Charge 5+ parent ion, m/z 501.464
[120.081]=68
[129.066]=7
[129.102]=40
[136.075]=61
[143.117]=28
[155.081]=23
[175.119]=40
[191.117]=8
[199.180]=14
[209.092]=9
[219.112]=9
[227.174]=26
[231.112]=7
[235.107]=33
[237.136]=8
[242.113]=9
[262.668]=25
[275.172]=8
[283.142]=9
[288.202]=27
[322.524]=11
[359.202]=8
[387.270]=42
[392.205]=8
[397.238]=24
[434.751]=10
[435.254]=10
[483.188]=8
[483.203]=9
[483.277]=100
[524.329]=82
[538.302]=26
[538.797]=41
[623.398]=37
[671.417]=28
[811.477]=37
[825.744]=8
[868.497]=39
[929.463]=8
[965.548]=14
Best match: LKDDQTLDFYGIQPGSTVHVLR via the M+1 peak (good)
Intensity explained: 75%
Bonds covered: 9 of 21
Species: Homo sapiens
Observed mass: 2502.284 Da (M+1 peak)
Stretches of unproven order: L1-D8, F9-Q13, S16-T17
Peak labels: immonium F = 120.081; immonium Y = 136.075; PG internal = 155.081; y1 = 175.119; VH internal = 237.136; PGS internal = 242.113; y4++ = 262.668; QPG internal = 283.142; y2 = 288.202; y9+++ = 322.524; y3 = 387.270; y7-H2O++ = 397.238; y8++ = 434.751; y8++ 13C = 435.254; DFYG internal = 483.188; y9++ = 483.277; y4 = 524.329; y10-H2O++ = 538.302; y10-NH3++ = 538.797; y5 = 623.398; y7 = 811.477; y8 = 868.497; b8 = 929.463; y9 = 965.548

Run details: The sample analysed here came from Homo sapiens. Enzyme used for proteolysis: trypsin. Fragment ions were generated by HCD.